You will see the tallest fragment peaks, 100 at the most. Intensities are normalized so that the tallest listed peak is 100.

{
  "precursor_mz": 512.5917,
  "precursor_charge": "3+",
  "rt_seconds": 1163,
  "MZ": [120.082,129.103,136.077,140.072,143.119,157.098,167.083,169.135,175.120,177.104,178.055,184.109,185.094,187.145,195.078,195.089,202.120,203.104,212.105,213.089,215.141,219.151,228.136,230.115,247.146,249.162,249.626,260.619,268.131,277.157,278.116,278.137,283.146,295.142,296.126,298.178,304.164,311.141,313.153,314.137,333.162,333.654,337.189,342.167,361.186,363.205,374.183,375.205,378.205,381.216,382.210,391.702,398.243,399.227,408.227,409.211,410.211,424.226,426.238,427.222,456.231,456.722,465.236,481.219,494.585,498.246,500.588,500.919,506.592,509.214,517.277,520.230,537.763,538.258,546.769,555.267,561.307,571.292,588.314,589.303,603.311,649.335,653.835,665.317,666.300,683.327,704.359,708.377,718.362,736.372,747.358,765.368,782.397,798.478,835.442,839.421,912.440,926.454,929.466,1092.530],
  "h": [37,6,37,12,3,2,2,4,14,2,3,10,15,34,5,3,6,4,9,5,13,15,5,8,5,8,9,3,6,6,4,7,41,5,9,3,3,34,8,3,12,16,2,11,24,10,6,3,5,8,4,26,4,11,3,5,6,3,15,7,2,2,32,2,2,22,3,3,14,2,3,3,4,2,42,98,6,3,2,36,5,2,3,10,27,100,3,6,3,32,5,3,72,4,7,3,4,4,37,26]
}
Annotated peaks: 175.120 [y1] | 304.164 [y2] | 361.186 [y3] | 498.246 [y4] | 249.626 [y4^2] | 555.267 [y5] | 278.137 [y5^2] | 683.327 [y6] | 342.167 [y6^2] | 782.397 [y7] | 391.702 [y7^2] | 929.466 [y8] | 465.236 [y8^2] | 1092.530 [y9] | 546.769 [y9^2] | 603.311 [y10^2] | 653.835 [y11^2] | 704.359 [y12^2] | 230.115 [b2] | 481.219 [y4-17] | 665.317 [y6-18] | 666.300 [y6-17] | 333.162 [y6-18^2] | 333.654 [y6-17^2] | 765.368 [y7-17] | 912.440 [y8-17] | 456.231 [y8-18^2] | 456.722 [y8-17^2] | 537.763 [y9-18^2] | 538.258 [y9-17^2] | 212.105 [b2-18] | 213.089 [b2-17] | 313.153 [b3-18] | 314.137 [b3-17] | 426.238 [b4-18] | 427.222 [b4-17] | 589.303 [b5-18] | 736.372 [b6-18] | 835.442 [b7-18] | 202.120 [a2] | 506.592 [p-18^3] | 185.094 [int(TT-18)] | 187.145 [int(TI-28)] | 195.089 [int(GH)] | 203.104 [int(TT)] | 215.141 [int(TI)] | 219.151 [int(FV-28)] | 228.136 [int(VQ)] | 247.146 [int(FV)] | 249.162 [int(IY-28)] | 277.157 [int(IY)] | 283.146 [int(YF-28)] | 311.141 [int(YF)] | 375.205 [int(FVQ)] | 378.205 [int(TIY)] | 410.211 [int(YFV)] | 424.226 [int(IYF)] | 120.082 [F immonium] | 136.077 [Y immonium]
Assignment: QTTIYFVQGHGER, 99%
Formula: C68H102N20O21 | Mass error: +0.3 ppm | Matched intensity: 85% | Bonds covered: 12 of 12 | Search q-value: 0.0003 | Observed mass: 1534.753 Da | Residues whose order the peaks leave open: none

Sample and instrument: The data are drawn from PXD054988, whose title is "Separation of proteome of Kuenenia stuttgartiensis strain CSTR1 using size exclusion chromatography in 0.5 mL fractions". Sampled organism(s): Candidatus Kuenenia stuttgartensis. The sample: run type: fraction series; strain: CSTR1; material: cell extract; extract: size exclusion fraction F3 (0.5 mL); fraction: F3. Cleavage enzyme: trypsin. Recorded with HCD fragmentation (instrument: Orbitrap Fusion).